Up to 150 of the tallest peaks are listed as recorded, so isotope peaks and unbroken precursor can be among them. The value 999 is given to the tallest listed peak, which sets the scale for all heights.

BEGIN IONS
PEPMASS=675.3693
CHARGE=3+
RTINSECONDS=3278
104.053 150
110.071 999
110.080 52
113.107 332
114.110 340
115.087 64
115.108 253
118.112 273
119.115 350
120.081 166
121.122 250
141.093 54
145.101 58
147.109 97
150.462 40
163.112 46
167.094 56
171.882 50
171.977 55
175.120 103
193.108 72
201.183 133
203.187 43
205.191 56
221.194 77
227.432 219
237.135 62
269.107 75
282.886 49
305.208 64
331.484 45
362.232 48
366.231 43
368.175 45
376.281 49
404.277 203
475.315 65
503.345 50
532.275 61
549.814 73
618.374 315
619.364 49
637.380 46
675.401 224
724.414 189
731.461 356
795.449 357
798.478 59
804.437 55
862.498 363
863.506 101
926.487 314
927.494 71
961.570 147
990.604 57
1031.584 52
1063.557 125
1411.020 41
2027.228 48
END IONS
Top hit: [iTRAQ8plex]-VVDLMVHMASK[iTRAQ8plex]E[Carbamidomethyl] (very likely, 90%)
PTMs: an iTRAQ 8-plex tag on the N-terminus, an iTRAQ 8-plex tag on K11 and carbamidomethylation on E12 | Elemental formula: C74[13C]14H150N22[15N]2O25S2 | Calculated monoisotopic mass: 2023.1056 Da | Precursor neutral mass: 2023.086 Da
Marked peaks: 104.053 = immonium M; 110.071 = immonium H; 113.107 = reporter; 114.110 = reporter; 115.108 = reporter; 118.112 = reporter; 119.115 = reporter; 121.122 = reporter; 237.135 = int. VH; 269.107 = int. HM; 368.175 = int. MVH; 376.281 = a1+; 404.277 = b1+; 503.345 = b2+; 532.275 = y6++; 549.814 = b7++; 618.374 = b3+; 619.364 = y2-H2O+; 637.380 = y2+; 724.414 = y3+; 731.461 = b4+; 795.449 = y4+; 862.498 = b5+; 863.506 = b5+ iso1; 926.487 = y5+; 927.494 = y5+ iso1; 961.570 = b6+; 1063.557 = y6+

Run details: This sample is of Capra hircus origin. Recorded for this sample: strain: Anhui white goat; material: ovary; itraq mix: prepubertal and pubertal ovaries. Proteolysis was carried out with trypsin. The mass spectrometer used for acquisition was Q Exactive HF.